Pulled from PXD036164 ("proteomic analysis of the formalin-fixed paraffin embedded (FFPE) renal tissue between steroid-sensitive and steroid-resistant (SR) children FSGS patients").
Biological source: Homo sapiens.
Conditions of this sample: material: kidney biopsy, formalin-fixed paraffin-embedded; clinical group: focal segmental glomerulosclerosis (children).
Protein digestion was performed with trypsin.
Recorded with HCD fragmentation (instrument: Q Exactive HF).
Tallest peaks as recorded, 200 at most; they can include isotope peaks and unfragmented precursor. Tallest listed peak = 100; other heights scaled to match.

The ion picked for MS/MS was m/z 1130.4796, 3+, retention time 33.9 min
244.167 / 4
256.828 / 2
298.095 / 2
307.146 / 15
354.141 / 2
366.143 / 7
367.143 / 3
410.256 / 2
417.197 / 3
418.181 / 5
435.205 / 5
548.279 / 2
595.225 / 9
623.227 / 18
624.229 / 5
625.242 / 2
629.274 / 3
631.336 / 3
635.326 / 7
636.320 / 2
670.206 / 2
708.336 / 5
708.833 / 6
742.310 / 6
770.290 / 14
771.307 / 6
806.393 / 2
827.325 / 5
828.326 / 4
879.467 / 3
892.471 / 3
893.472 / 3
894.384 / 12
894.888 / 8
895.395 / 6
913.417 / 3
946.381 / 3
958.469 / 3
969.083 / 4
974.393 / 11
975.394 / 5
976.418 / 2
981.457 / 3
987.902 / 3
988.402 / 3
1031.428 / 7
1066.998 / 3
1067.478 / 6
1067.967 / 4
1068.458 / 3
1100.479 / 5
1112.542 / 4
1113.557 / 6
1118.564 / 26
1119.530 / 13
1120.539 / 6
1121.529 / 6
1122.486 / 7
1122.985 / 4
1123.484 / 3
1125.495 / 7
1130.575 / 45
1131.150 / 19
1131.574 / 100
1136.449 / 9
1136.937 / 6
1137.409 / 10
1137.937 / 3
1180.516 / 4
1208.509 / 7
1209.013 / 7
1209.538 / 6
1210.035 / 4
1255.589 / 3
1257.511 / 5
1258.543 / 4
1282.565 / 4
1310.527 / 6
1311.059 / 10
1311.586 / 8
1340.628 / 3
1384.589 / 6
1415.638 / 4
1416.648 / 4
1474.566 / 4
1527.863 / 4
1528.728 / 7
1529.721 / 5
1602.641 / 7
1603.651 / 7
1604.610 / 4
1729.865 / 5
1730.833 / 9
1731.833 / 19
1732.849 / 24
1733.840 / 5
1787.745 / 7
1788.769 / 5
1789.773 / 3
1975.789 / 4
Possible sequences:
#1 C[+57.0215]EVN[-17.0265]HFGFGPEGC[+57.0215]KPC[+57.0215]DC[+57.0215]HPEGSLSLQC[+57.0215]K 0.70
Neutral mass: 3388.417 Da
Annotation: 307.146 is y2 | 417.197 is y3-H2O | 418.181 is y3-NH3 | 435.205 is y3 | 548.279 is y4 | 623.227 is b5 | 624.229 is b5+i | 635.326 is y5 | 708.336 is y12^2 | 708.833 is y12^2+i | 770.290 is b6 | 827.325 is b7 | 828.326 is b7+i | 892.471 is y8 | 893.472 is y8+i | 894.384 is y15^2 | 894.888 is y15^2+i | 895.395 is y15^2+2i | 974.393 is b8 | 975.394 is b8+i | 987.902 is b17^2 | 988.402 is b17^2+i | 1031.428 is b9 | 1118.564 is y10 | 1122.486 is y19-H2O^2 | 1122.985 is y19-H2O^2+i | 1123.484 is y19-H2O^2+2i | 1136.449 is b19^2 | 1208.509 is y21^2 | 1209.013 is y21^2+i | 1255.589 is y11 | 1257.511 is b11 | 1415.638 is y12 | 1416.648 is y12+i | 1474.566 is b13 | 1602.641 is b14 | 1603.651 is b14+i | 1787.745 is y15